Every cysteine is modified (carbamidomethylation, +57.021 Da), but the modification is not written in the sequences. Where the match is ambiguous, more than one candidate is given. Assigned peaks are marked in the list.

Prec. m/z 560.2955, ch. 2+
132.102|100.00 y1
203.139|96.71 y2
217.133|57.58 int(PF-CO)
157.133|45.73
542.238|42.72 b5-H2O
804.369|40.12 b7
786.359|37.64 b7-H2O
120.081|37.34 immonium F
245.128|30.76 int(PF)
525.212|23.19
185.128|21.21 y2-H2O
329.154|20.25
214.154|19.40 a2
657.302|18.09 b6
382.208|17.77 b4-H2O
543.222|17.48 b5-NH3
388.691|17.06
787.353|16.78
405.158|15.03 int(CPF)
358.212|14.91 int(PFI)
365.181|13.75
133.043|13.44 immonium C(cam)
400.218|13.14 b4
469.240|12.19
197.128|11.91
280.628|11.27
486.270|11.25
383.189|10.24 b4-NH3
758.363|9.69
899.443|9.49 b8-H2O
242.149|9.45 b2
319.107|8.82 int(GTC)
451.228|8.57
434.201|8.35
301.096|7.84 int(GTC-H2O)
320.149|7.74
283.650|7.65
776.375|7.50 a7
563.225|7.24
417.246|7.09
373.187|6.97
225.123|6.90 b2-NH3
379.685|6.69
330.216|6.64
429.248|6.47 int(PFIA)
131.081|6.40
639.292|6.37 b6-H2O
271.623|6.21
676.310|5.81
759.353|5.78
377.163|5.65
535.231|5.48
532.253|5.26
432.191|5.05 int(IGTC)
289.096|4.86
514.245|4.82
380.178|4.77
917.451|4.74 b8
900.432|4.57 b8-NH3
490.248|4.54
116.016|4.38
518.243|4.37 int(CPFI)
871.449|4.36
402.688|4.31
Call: QIGTCPFIAI
Assignment confidence: 0.99
Competing matches: n/a
Precursor error: -2.7 ppm
Share of listed intensity explained: 67%
Backbone bonds with an ion: 6 of 9
Neutral mass: 1118.576 Da
Order not fixed by the main ion series: Q1-I2, G3-T4, C5-P6

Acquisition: The study tests bulk oilseed protein isolates from rapeseed, cottonseed and soybean as cheap replacements for recombinant albumin in serum-free media for bovine muscle stem cells. The isolates were characterized by shotgun proteomics to relate their protein composition to their function in culture. Conditions of this sample: organism: Brassica napus; material: rapeseed protein isolate; extract: alkaline extraction, acid precipitation, soluble at pH 7.2, ultrafiltration 3 kDa. Proteins were cut into peptides with trypsin. MS/MS on Orbitrap Exploris 480, fragmentation by HCD.